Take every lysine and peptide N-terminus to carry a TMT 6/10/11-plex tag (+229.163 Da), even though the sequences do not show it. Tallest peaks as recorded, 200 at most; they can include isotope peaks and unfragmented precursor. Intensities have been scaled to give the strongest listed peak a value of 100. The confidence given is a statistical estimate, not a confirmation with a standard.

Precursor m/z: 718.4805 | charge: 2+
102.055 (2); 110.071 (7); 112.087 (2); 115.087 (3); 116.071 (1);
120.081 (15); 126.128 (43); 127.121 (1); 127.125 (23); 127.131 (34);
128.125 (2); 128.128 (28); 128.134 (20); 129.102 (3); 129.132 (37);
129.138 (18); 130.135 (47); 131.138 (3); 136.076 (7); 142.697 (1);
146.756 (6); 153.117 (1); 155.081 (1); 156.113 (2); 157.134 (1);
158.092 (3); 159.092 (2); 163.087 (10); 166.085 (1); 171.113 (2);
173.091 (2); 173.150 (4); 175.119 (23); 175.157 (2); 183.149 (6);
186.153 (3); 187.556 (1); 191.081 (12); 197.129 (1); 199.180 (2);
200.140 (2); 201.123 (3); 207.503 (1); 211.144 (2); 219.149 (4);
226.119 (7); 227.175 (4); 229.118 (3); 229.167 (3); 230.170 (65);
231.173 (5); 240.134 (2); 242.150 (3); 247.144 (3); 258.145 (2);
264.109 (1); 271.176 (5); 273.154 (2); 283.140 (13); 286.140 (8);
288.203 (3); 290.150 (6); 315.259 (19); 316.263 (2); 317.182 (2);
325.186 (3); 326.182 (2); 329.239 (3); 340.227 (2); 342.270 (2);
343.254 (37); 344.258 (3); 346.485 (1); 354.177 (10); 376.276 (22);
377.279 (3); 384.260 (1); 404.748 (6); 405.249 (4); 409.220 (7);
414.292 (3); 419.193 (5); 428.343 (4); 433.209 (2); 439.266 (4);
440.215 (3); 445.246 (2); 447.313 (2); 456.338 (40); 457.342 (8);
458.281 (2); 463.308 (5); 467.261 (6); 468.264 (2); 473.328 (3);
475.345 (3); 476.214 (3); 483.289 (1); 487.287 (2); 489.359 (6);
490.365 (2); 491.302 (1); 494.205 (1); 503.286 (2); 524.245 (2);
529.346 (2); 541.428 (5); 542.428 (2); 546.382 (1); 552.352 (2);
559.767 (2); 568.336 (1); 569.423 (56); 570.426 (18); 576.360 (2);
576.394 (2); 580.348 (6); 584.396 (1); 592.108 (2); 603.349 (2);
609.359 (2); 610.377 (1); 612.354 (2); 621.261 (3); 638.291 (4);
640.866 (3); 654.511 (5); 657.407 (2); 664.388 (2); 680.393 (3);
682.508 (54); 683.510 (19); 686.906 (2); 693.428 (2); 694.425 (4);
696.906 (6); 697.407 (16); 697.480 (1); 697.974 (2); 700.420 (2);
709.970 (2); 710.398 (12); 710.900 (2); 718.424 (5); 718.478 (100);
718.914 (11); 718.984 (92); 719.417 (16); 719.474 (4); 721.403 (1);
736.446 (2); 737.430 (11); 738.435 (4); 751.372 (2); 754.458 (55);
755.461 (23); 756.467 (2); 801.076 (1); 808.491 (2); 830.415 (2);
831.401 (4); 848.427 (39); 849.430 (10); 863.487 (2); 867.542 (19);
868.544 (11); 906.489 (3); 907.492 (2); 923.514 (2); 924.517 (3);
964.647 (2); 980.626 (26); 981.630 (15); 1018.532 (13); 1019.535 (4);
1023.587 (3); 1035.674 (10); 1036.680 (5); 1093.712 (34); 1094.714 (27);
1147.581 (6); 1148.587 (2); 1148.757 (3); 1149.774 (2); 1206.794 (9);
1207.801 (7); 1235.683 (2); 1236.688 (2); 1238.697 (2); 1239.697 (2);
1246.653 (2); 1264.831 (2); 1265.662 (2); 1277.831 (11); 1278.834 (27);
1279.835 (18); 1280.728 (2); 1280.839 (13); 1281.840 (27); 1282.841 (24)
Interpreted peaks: y1+ +R at 175.119; y2+ +L at 288.203; y5+ +GAI at 529.346; y6+ +Q at 657.407; y7+ +P at 754.458; y8+ +I at 867.542; y9+ +L at 980.626; y10+ +L at 1093.712; b1+ +L at 343.254; b2+ +L at 456.338; b3+ +L at 569.423; b4+ +I at 682.508; b7+ +PQG at 964.647; b8+ +A at 1035.674; b9+ +I at 1148.757; y1-NH3+ at 158.092; y2-NH3+ at 271.176; y3-NH3+ at 384.260; y7-NH3+ at 737.430; a1+ at 315.259; a2+ at 428.343; a3+ at 541.428; a4+ at 654.511; prec-NH3++ at 709.970; prec++ at 718.478; int IP-CO at 183.149; int LL-CO at 199.180; int IP at 211.144; int PQ at 226.119; int LL at 227.175; int GAI at 242.150; int PQG at 283.140; int PQGA at 354.177; int PQGAI at 467.261; int PQGAIL at 580.348; imm(R-NH3) at 112.087; cleaved tag at 230.170; tag reporter at 126.128; tag reporter at 127.121; tag reporter at 127.125; tag reporter at 127.131; tag reporter at 128.125; tag reporter at 128.128; tag reporter at 128.134; tag reporter at 129.132; tag reporter at 129.138; tag reporter at 130.135; tag reporter at 131.138; cleaved tag iso1 at 231.173; a1+ iso1 at 316.263; b1+ iso1 at 344.258; b2+ iso1 at 457.342; int PQGAI iso1 at 468.264; a3+ iso1 at 542.428; b3+ iso1 at 570.426; b4+ iso1 at 683.510; prec++ iso1 at 718.984; prec++ iso2 at 719.474; y7-NH3+ iso1 at 738.435; y7+ iso1 at 755.461; y7+ iso2 at 756.467; y8+ iso1 at 868.544; y9+ iso1 at 981.630; b8+ iso1 at 1036.680; y10+ iso1 at 1094.714; b9+ iso1 at 1149.774
Potential peptides:
  LLLIPQGAILR (99%)
PTMs: only the fixed ones
Calculated monoisotopic mass: 1434.9489 Da
Mass error: -1.7 ppm
Share of listed intensity explained: 65%
Bond coverage: 10 of 10
Protein match: YEATS domain-containing protein 2 (YEATS2, Q9ULM3)
Precursor neutral mass: 1434.946 Da

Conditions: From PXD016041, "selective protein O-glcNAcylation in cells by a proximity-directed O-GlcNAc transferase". organism=Homo sapiens. The study tests whether fusing a nanobody (against GFP or the EPEA tag) to a truncated O-GlcNAc transferase, OGT(4), directs O-GlcNAc onto selected target proteins in human cells without broadly changing global O-GlcNAc levels. Chemical proteomics and glycoproteomics compare nanobody-OGT(4) with global O-GlcNAc elevation. Cleaved with trypsin. Fragmentation by HCD; spectra measured on LTQ Orbitrap.